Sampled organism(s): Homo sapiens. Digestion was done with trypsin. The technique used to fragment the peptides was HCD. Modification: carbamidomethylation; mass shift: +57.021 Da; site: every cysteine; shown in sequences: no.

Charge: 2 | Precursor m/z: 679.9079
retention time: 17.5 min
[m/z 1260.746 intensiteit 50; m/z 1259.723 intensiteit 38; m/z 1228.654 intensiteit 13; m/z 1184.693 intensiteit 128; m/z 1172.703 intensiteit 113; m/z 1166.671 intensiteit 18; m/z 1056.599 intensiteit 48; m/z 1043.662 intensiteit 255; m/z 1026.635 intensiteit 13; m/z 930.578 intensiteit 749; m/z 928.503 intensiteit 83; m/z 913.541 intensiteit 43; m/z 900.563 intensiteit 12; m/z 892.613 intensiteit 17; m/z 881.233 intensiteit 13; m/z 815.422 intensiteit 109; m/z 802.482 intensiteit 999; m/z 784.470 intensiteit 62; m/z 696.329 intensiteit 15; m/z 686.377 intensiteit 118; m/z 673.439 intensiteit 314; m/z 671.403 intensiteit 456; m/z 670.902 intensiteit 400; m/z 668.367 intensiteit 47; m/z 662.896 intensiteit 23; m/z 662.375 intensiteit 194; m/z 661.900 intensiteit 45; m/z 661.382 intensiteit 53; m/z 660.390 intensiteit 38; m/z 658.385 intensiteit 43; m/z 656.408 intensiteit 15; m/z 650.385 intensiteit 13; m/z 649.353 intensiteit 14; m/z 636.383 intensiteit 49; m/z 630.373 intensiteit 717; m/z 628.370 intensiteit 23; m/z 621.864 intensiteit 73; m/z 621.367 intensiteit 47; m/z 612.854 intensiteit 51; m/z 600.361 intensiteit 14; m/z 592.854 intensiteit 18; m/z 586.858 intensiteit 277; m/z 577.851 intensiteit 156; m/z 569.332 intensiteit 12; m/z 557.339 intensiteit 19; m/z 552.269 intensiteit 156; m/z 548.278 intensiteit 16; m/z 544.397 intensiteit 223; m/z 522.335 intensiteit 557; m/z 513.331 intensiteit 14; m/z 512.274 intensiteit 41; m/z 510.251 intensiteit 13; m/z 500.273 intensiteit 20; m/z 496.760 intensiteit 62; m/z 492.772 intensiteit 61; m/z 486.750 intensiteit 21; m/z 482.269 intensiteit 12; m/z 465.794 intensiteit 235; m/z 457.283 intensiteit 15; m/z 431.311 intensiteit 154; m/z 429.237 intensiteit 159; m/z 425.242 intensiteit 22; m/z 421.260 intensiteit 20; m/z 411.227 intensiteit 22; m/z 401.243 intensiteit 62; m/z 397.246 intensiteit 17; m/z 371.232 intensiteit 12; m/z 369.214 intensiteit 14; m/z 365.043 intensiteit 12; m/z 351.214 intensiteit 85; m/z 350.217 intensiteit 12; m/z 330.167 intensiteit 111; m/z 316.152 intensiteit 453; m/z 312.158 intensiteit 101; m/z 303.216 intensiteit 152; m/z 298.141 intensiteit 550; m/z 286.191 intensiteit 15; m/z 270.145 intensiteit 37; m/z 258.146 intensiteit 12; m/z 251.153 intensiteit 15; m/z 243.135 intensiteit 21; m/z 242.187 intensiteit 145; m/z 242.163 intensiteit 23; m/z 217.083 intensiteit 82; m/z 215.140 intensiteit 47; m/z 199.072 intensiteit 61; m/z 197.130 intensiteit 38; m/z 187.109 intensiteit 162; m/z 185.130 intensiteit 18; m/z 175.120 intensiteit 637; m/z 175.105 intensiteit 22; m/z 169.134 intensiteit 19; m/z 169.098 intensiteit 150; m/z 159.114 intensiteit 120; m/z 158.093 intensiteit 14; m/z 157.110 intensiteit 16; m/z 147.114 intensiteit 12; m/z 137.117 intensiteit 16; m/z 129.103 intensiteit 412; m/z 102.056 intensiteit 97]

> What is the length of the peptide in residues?
A total of 11 residues.

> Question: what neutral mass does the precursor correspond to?
1357.801 Da, the result of (m/z minus 1.00728) times 2.

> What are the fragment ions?
102.056	imm E
157.110	y1-H2O
158.093	y1-NH3
159.114	a2
169.098	b2-H2O
175.120	y1
187.109	b2
199.072	int(SE-H2O)
215.140	int(EL-CO)
217.083	int(SE)
242.187	int(LK)
243.135	int(EL)
258.146	int(KE)
286.191	y2-NH3
298.141	b3-H2O
303.216	y2
312.158	int(SEL-H2O)
316.152	b3
330.167	int(SEL)
371.232	int(ELK)
401.243	a4
411.227	b4-H2O
429.237	b4
431.311	y3
457.283	y7-NH3²⁺
465.794	y7²⁺
500.273	int(ELKE)
513.331	y8-H2O²⁺
522.335	y8²⁺
544.397	y4
577.851	y9-H2O²⁺
586.858	y9²⁺
592.854	b10²⁺
621.367	y10-H2O²⁺
621.864	y10-NH3²⁺
630.373	y10²⁺
656.408	y5-NH3
658.385	a6
668.367	b6-H2O
670.902	precursor-H2O²⁺
671.403	precursor-H2O²⁺+i
673.439	y5
686.377	b6
784.470	y6-H2O
802.482	y6
815.422	b7
928.503	b8
930.578	y7
1026.635	y8-NH3
1043.662	y8
1056.599	b9
1172.703	y9
1184.693	b10

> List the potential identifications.
VSELKEELKKR (prob. 0.99)

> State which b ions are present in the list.
b2, b3, b4, b6, b7, b8, b9 and b10.

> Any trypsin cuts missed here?
Count: 3. Location: after K5, K9 and K10.

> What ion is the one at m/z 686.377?
The ion b6 accounts for m/z 686.377: the first 6 residues (VSELKE), charge 1+.

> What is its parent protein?
Heterogeneous nuclear ribonucleoprotein U (HNRNPU, Q00839), residues 13 to 23.